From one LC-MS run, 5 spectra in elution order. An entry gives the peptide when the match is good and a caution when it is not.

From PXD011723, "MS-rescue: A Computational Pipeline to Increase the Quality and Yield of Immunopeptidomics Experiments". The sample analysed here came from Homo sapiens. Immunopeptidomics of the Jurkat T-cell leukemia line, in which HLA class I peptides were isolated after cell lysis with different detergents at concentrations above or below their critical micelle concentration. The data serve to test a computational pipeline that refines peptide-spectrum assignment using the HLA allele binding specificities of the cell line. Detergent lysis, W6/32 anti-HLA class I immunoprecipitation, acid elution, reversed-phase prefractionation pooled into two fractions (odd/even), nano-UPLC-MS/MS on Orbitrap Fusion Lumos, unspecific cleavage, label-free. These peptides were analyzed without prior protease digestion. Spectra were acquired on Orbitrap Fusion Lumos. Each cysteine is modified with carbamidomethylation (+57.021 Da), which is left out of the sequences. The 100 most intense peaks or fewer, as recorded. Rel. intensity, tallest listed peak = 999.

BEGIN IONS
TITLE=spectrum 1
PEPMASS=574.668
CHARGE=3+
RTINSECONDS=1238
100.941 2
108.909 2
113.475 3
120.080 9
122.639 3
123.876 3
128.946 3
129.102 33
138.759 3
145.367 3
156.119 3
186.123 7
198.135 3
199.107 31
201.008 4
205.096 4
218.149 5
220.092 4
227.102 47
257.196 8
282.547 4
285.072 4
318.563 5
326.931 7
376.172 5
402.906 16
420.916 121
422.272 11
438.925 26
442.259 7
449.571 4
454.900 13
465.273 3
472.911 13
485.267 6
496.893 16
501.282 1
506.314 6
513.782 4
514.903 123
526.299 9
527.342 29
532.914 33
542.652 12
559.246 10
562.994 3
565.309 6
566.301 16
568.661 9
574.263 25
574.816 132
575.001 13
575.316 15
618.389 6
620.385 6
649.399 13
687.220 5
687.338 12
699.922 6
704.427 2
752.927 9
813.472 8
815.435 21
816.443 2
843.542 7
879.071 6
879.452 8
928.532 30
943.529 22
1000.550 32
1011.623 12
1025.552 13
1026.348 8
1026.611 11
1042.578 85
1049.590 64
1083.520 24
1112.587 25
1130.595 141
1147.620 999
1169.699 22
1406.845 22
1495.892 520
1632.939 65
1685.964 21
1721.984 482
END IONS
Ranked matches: {"PEPTKSAPAPKKGSKKA": 0.90}
Mods: none | Calculated mass: 1720.9836 Da | From protein: Histone H2B type 1-D (H2BC5, P58876) | Location: 2-18 | Neutral mass: 1720.982 Da
Fragment assignments: 218.149 = y2 | 618.389 = y6 | 843.542 = y8 | 422.272 = y8(2+) | 1011.623 = y10 | 506.314 = y10(2+) | 1169.699 = y12 | 649.399 = y13(2+) | 699.922 = y14(2+) | 1495.892 = y15 | 227.102 = b2 | 879.452 = b9 | 752.927 = b15(2+) | 1632.939 = b16 | 199.107 = a2 | 568.661 = precursor-H2O(3+) | 1721.984 = precursor | 485.267 = int(PTKSA)

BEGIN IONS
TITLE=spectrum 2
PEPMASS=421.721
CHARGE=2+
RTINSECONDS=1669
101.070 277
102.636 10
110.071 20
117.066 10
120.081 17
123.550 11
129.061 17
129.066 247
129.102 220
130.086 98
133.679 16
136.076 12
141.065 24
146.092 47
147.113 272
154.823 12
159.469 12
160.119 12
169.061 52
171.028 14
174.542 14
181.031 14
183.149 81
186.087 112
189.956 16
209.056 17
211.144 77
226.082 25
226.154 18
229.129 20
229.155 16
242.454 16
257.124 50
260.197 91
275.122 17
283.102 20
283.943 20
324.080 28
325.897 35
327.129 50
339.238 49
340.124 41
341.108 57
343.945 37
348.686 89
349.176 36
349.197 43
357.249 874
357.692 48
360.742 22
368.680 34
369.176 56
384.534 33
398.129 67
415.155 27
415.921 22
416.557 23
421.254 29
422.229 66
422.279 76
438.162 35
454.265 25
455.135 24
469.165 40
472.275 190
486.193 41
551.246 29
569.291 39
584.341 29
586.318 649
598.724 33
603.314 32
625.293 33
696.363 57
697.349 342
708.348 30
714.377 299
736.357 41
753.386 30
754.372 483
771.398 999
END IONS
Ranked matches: {"AGQNDPLK": 0.98}
Mods: none | Calculated mass: 841.4294 Da | From protein: Microtubule-associated protein 4 (MAP4, P27816) | Location: 166-173 | Neutral mass: 841.427 Da
Fragment assignments: 147.113 = y1 | 260.197 = y2 | 357.249 = y3 | 472.275 = y4 | 586.318 = y5 | 714.377 = y6 | 357.692 = y6(2+) | 771.398 = y7 | 129.066 = b2 | 257.124 = b3 | 486.193 = b5 | 129.102 = y1-H2O | 130.086 = y1-NH3 | 339.238 = y3-H2O | 454.265 = y4-H2O | 569.291 = y5-NH3 | 696.363 = y6-H2O | 697.349 = y6-NH3 | 348.686 = y6-H2O(2+) | 349.176 = y6-NH3(2+) | 753.386 = y7-H2O | 754.372 = y7-NH3 | 469.165 = b5-NH3 | 101.070 = a2 | 229.129 = a3 | 183.149 = int(PL-CO) | 186.087 = int(GQ) | 211.144 = int(PL) | 327.129 = int(NDP) | 415.155 = int(GQND)

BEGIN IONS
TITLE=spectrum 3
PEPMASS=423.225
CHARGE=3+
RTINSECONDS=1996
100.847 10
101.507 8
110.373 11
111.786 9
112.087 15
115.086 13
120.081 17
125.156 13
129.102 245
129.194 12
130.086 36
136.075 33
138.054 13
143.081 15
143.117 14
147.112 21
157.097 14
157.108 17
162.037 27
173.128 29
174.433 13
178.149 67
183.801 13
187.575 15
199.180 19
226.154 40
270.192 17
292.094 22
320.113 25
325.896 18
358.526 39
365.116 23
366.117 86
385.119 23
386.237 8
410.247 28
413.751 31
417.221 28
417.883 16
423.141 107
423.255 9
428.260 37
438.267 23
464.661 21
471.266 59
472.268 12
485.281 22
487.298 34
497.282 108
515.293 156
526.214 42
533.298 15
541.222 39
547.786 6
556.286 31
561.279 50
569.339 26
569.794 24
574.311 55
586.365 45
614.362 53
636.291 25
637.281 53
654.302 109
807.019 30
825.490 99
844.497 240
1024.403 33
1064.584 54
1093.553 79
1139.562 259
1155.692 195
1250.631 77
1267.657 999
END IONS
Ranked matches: none found
Neutral mass: 1266.653 Da

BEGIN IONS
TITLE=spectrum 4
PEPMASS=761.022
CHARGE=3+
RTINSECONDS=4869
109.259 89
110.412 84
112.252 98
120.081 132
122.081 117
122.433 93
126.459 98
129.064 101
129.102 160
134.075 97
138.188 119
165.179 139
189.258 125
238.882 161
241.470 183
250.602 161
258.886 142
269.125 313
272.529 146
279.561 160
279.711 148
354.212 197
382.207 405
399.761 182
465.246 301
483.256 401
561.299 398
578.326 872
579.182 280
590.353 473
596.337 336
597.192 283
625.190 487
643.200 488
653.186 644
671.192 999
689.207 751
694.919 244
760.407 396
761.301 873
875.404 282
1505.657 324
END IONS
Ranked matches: none found
Neutral mass: 2280.044 Da

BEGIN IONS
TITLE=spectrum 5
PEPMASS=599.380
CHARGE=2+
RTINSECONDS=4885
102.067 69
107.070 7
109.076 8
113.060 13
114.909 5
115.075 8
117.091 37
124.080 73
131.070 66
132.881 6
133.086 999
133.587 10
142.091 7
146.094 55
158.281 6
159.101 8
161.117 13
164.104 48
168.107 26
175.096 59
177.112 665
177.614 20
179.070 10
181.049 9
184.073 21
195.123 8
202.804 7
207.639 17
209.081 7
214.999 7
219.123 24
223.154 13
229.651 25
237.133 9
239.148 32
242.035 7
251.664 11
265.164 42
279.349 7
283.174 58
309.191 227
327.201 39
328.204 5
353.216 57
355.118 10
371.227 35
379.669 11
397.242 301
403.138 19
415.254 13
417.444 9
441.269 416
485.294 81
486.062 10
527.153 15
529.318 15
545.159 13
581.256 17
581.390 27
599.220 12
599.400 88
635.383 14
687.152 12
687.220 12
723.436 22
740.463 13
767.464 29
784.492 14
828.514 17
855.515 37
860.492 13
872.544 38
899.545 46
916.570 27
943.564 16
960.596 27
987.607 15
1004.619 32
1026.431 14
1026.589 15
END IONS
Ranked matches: unassigned
Neutral mass: 1196.745 Da